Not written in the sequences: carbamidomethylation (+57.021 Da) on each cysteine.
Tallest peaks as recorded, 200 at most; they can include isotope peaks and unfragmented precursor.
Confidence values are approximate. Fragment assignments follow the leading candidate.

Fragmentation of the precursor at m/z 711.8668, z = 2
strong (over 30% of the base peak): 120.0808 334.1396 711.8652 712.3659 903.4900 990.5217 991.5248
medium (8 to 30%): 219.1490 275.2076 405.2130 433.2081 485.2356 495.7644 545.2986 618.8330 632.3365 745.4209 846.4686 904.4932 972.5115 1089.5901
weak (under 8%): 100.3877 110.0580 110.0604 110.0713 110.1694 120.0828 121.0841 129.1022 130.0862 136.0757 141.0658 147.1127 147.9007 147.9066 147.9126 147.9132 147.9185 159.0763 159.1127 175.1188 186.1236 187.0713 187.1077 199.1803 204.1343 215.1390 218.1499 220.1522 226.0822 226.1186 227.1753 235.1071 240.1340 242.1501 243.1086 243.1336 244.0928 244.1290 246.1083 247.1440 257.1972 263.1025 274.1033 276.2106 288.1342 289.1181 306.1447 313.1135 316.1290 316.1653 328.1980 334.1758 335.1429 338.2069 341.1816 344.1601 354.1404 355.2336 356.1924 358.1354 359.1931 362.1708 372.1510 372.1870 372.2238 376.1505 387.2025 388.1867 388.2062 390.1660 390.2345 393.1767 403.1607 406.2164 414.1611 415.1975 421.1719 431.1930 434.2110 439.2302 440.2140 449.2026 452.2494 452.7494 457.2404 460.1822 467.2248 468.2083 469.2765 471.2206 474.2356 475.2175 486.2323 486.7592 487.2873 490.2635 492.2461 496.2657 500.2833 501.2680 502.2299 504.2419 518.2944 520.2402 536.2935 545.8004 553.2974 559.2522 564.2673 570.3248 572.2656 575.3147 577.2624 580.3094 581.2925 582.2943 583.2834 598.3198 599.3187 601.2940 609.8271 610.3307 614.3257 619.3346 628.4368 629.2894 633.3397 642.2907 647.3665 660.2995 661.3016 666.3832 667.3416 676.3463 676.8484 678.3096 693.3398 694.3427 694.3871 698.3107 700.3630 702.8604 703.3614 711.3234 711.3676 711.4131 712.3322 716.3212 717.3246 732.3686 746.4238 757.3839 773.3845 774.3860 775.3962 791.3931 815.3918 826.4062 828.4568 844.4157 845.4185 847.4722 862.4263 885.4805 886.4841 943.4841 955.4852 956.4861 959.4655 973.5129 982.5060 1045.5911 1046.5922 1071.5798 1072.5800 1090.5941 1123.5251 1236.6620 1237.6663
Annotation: y1 +K (147.1127), y2 +K (275.2076), y3 +D (390.2345), y4 +Q (518.2944), y5 +G (575.3147), y6 +G (632.3365), y7 +L (745.4209), y8 +T (846.4686), y9 +G (903.4900), y9^2+ (452.2494), y10 +S (990.5217), y10^2+ (495.7644), y11 +V (1089.5901), y11^2+ (545.2986), y12 +F (1236.6620), y12^2+ (618.8330), y13^2+ +D (676.3463), b2 +AD (187.0713), b3 +F (334.1396), b4 +V (433.2081), b5 +S (520.2402), b6 +G (577.2624), b7 +T (678.3096), b8 +L (791.3931), y1-18 (129.1022), y1-17 (130.0862), y2-18 (257.1972), y3-18 (372.2238), y4-18 (500.2833), y4-17 (501.2680), y6-18 (614.3257), y8-18 (828.4568), y9-18 (885.4805), y10-18 (972.5115), y10-18^2+ (486.7592), y11-18 (1071.5798), y11-18^2+ (536.2935), y12-18^2+ (609.8271), y13-18^2+ (667.3416), b3-18 (316.1290), b4-18 (415.1975), b5-18 (502.2299), b6-18 (559.2522), b7-18 (660.2995), b8-18 (773.3845), a2 (159.0763), a3 (306.1447), a4 (405.2130), a5 (492.2461), prec-18^2+ (702.8604), prec^2+ (711.8652), int VS-28 (159.1127), int VS (187.1077), int TL (215.1390), int FV-28 (219.1490), int DF-28 (235.1071), int GGQ (243.1086), int QD (244.0928), int DK (244.1290), int SGT (246.1083), int FV (247.1440), int DF (263.1025), int FVS-18 (316.1653), int FVS (334.1758), int LGGQ (356.1924), int GGQD (358.1354), int SGTL (359.1931), int DFV (362.1708), int QDK (372.1870), int DFVS (449.2026), F immonium (120.0808), F immonium M+1 (121.0841), int FV-28 M+1 (220.1522), y2 M+1 (276.2106), b3 M+1 (335.1429), a4 M+1 (406.2164), b4 M+1 (434.2110), y9^2+ M+1 (452.7494), y10^2+ M+1 (496.2657), y11^2+ M+1 (545.8004), y12-18^2+ M+1 (610.3307), y12^2+ M+1 (619.3346), y6 M+1 (633.3397), b7-18 M+1 (661.3016), y13^2+ M+1 (676.8484), prec-18^2+ M+1 (703.3614), prec^2+ M+1 (712.3659), y7 M+1 (746.4238), b8-18 M+1 (774.3860), y8 M+1 (847.4722), y9-18 M+1 (886.4841), y9 M+1 (904.4932), y10-18 M+1 (973.5129), y10 M+1 (991.5248), y11-18 M+1 (1072.5800), y11 M+1 (1090.5941), y12 M+1 (1237.6663)
Proposed sequence: ADFVSGTLGGQDKK
Conf.: secure, 99%
Modified residues: none
Chemical formula: C61H99N17O22
Calculated monoisotopic mass: 1421.7151 Da
Backbone bonds with an ion: 13 of 13
Species: Sulfurospirillum multivorans
Neutral mass: 1421.719 Da
Order taken from the database: none

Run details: The study's record names Sulfurospirillum multivorans and Sulfurospirillum cavolei NBRC 109482. Cells lysed by bead mill; crude extract run briefly into SDS gel, band excised, reduced, alkylated, trypsin digested, ZipTip desalted; nano-LC C18 90 min gradient, Orbitrap Fusion DDA with HCD. Cleaved with trypsin. Instrument used: Orbitrap Fusion. Fragmentation used: HCD.